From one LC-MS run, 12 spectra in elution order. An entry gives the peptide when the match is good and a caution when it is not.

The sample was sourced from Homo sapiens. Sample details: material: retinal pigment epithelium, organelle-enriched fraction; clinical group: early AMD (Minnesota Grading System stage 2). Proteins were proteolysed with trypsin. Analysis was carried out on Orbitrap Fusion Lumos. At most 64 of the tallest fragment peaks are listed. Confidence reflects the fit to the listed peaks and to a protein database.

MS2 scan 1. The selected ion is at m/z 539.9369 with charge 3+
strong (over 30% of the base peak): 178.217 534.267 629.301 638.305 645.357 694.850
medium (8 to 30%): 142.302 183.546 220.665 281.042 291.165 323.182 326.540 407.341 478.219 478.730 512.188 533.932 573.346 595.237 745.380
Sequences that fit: {"QTIEEDKEPEKSGK": "fairly high"}
Formula: C67H112N18O28
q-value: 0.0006
Peaks accounted for: 291.17 y3, 645.36 y6, 323.18 y6^2+, 638.31 y11^2+, 694.85 y12^2+, 745.38 y13^2+, 629.30 y11-H2O^2+, 478.22 b8-H2O^2+, 533.93 precursor-H2O^3+, 534.27 precursor-NH3^3+

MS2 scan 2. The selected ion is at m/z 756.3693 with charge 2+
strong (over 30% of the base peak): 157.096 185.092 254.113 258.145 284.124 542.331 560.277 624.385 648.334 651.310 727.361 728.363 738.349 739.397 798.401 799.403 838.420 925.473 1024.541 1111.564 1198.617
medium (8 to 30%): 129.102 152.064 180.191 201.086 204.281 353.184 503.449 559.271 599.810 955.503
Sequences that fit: {"ESPSSVADDHLVQK": "high"}
Formula: C63H102N18O25
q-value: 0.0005
Peaks accounted for: 624.39 y5, 739.40 y6, 925.47 y8, 1024.54 y9, 1111.56 y10, 1198.62 y11, 599.81 y11^2+, 648.33 y12^2+, 129.10 y1-H2O, 258.15 y2-NH3

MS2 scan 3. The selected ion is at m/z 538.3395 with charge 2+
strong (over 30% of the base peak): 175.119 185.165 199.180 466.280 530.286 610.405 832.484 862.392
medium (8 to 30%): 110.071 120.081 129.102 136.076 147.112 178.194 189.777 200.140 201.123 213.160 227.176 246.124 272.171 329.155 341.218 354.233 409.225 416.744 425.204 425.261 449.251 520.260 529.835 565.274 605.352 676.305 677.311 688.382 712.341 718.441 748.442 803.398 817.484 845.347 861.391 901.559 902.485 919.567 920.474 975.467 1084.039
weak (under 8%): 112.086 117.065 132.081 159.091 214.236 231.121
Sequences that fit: {"LLNIRPPPR": "high"}
Formula: C49H86N16O11
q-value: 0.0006
Peaks accounted for: 175.12 y1, 272.17 y2, 466.28 y4, 425.26 y7^2+, 227.18 b2, 341.22 b3, 610.41 b5, 354.23 b6^2+, 901.56 b8, 449.25 y4-NH3, 605.35 y5-NH3, 718.44 y6-NH3, 832.48 y7-NH3, 416.74 y7-NH3^2+, 199.18 a2, 529.84 precursor-NH3^2+, 112.09 Imm-R-NH3

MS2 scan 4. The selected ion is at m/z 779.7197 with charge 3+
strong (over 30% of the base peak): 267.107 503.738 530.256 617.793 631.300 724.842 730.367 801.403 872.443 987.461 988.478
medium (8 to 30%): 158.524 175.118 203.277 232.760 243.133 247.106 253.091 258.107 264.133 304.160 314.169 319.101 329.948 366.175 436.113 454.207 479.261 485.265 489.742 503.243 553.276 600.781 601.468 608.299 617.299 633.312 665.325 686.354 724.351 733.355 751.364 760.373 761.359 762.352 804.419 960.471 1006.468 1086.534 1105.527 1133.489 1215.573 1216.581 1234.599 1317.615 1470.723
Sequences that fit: {"QYTSIHHGVVEVDAAVTPEER": "high"}
Formula: C101H157N29O35
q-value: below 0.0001
Peaks accounted for: 175.12 y1, 304.16 y2, 530.26 y4, 631.30 y5, 730.37 y6, 801.40 y7, 872.44 y8, 987.46 y9, 1086.53 y10, 1215.57 y11, 608.30 y11^2+, 1470.72 y14, 733.36 b13^2+, 454.21 b8-NH3^2+, 1006.47 b9-NH3, 503.24 b9-H2O^2+, 503.74 b9-NH3^2+, 1105.53 b10-NH3, 553.28 b10-NH3^2+, 617.30 b11-H2O^2+, 617.79 b11-NH3^2+, 724.35 b13-H2O^2+, 724.84 b13-NH3^2+, 264.13 a2, 258.11 internal-DAA, 1216.58 y11 13C

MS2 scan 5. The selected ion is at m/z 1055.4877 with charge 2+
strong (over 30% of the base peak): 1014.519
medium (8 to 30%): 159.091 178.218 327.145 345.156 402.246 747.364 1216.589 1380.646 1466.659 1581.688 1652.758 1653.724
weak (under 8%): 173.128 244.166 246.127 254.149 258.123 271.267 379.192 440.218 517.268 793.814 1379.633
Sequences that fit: {"WASLADSYSDPGLTEDGLGR": "high"}
Formula: C91H136N24O34
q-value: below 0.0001
Peaks accounted for: 402.25 y4, 517.27 y5, 747.36 y7, 1014.52 y10, 1216.59 y12, 1379.63 y13, 1466.66 y14, 1581.69 y15, 1652.76 y16, 258.12 b2, 345.16 b3, 327.15 b3-H2O, 159.09 Imm-W, 1380.65 y13 13C

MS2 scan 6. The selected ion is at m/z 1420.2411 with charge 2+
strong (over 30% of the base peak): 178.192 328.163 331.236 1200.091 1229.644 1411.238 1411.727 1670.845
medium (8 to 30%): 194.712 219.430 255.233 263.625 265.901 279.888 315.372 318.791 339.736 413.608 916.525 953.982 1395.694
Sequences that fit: {"QAQILASEAEKAEQINQAAGEASAVLAK": "low"}
Peaks accounted for: 331.24 y3, 916.53 y10, 1229.64 y13, 1670.85 y17, 328.16 b3, 953.98 b18-NH3^2+, 1411.24 precursor-H2O^2+, 1411.73 precursor-NH3^2+

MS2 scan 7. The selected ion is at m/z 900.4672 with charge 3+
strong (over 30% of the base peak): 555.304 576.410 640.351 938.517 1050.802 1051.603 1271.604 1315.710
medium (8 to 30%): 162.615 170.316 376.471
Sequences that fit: {"KPDVNWGSSTQALTYLNALQHSIR": "low"}
Peaks accounted for: 640.35 y5, 938.52 y8, 1051.60 y9, 1315.71 y11, 1271.60 b12

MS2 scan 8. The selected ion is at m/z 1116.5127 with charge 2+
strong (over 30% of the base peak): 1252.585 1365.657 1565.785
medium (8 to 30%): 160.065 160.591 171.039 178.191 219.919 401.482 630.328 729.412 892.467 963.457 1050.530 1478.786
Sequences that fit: {"GEMDSFSLISDSAYVAQNAAR": "fairly high"}
Formula: C94H146N26O35S
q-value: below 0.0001
Peaks accounted for: 630.33 y6, 729.41 y7, 892.47 y8, 1050.53 y10, 1252.59 y12, 1365.66 y13, 1478.79 y14, 1565.79 y15

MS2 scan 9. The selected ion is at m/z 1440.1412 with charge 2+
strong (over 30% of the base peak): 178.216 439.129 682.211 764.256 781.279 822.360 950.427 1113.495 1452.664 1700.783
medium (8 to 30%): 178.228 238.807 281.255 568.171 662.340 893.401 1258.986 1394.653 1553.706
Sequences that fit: {"C[Carbamidomethyl]DYENVPTTVFTPLEYGAC[Carbamidomethyl]GLSEEK": "high"}
Formula: C125H187N29O45S2
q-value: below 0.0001
Peaks accounted for: 662.34 y6, 822.36 y7, 893.40 y8, 950.43 y9, 1113.50 y10, 1452.66 y13, 1553.71 y14, 1700.78 y15, 439.13 b3, 568.17 b4, 682.21 b5, 781.28 b6, 764.26 b6-NH3

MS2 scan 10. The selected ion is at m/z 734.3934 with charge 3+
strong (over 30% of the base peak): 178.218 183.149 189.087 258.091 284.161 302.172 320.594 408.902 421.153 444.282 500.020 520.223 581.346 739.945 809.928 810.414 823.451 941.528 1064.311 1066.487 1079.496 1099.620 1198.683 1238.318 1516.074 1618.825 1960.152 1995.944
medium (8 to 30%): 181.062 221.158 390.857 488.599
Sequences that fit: {"TSLAPLPC[Carbamidomethyl]YVYLIEHPSLK": "fairly high"}
Formula: C103H161N23O28S
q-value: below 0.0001
Peaks accounted for: 444.28 y4, 581.35 y5, 823.45 y7, 1099.62 y9, 1198.68 y10, 1618.83 y13, 809.93 y13^2+, 189.09 b2, 302.17 b3, 284.16 b3-H2O, 421.15 internal-PC[Carbamidomethyl]Y, 520.22 internal-PC[Carbamidomethyl]YV

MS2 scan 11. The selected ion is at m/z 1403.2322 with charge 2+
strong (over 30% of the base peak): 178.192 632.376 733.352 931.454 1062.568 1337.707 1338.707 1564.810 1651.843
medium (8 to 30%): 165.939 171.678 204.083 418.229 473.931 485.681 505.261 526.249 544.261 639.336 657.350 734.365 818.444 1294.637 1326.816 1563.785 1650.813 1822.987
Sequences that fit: {"ETEALLQSIGISPEPPLVPTPMSPSSK": "fairly high"}
Formula: C124H205N29O42S
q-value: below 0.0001
Peaks accounted for: 418.23 y4, 505.26 y5, 733.35 y7, 931.45 y9, 1337.71 y13, 1563.79 y15, 1338.71 y26^2+, 544.26 b5, 657.35 b6, 526.25 b5-H2O, 639.34 b6-H2O

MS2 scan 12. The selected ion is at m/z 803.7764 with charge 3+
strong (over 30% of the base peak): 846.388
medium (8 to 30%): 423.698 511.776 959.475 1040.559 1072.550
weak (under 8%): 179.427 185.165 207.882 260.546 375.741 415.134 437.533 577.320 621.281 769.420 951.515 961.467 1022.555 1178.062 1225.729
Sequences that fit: {"VLQDVDVLSALALLLPQGAC[Carbamidomethyl]TGR": "fairly high"}
Formula: C105H181N29O33S
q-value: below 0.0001
Peaks accounted for: 621.28 y6, 846.39 y8, 423.70 y8^2+, 959.48 y9, 1072.55 y10, 769.42 b7, 1040.56 b10, 951.52 b9-H2O, 1022.56 b10-H2O, 185.17 a2